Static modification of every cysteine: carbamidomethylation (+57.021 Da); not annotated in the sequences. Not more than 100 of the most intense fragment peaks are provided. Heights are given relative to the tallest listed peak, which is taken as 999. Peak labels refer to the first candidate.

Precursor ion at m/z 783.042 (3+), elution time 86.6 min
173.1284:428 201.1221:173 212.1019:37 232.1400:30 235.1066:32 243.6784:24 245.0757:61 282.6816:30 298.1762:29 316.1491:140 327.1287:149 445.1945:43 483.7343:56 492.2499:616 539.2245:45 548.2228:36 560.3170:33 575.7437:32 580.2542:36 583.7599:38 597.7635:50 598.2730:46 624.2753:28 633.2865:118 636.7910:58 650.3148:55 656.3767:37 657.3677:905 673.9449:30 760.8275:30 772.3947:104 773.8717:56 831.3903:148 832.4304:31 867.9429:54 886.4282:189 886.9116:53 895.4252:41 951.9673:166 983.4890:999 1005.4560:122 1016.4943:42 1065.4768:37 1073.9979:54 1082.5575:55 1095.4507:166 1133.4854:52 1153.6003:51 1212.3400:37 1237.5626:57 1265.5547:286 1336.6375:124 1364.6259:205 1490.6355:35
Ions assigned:
mz,ion
232.1400,y2 +GR
560.3170,y5 +TNL
657.3677,y6 +P
772.3947,y7 +D
886.4282,y8 +N
983.4890,y9 +P
492.2499,y9++
1082.5575,y10 +V
1153.6003,y11 +A
831.3903,y16++
895.4252,y17++ +Q
951.9673,y18++ +L
1016.4943,y19++ +E
1073.9979,y20++ +D
201.1221,b2 +SL
316.1491,b3 +D
445.1945,b4 +E
1095.4507,b10
1265.5547,b12 +VA
1364.6259,b13 +V
483.7343,y9-NH3++
886.9116,y17-NH3++
1065.4768,y20-NH3++
173.1284,a2
1237.5626,a12
1336.6375,a13
212.1019,PN internal
245.0757,DE internal
327.1287,PND internal
Leading candidate: SLDELQDGSQVAVPNDPTNLGR and a sodium ion in place of a proton (+21.982 Da), position not fixed by the fragments
Estimated confidence: 0.90
Protein match: D-methionine-binding lipoprotein MetQ (metQ, Q8X8V9)
Location: 123-144
Species: Escherichia coli

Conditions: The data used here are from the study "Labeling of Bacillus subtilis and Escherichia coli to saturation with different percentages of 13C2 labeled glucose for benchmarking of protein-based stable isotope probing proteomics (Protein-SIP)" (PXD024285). Species listed for the study: Escherichia coli and Bacillus subtilis subsp. subtilis 6051-HGW. Conditions of this sample: strain: K12; material: cells; medium: M9 minimal medium with glucose; treatment: glucose-2-13C labeling; dose: 0% 13C2 glucose (natural abundance). Proteins were digested with trypsin. Mass spectrometer: Q Exactive Plus. Fragmentation method: HCD.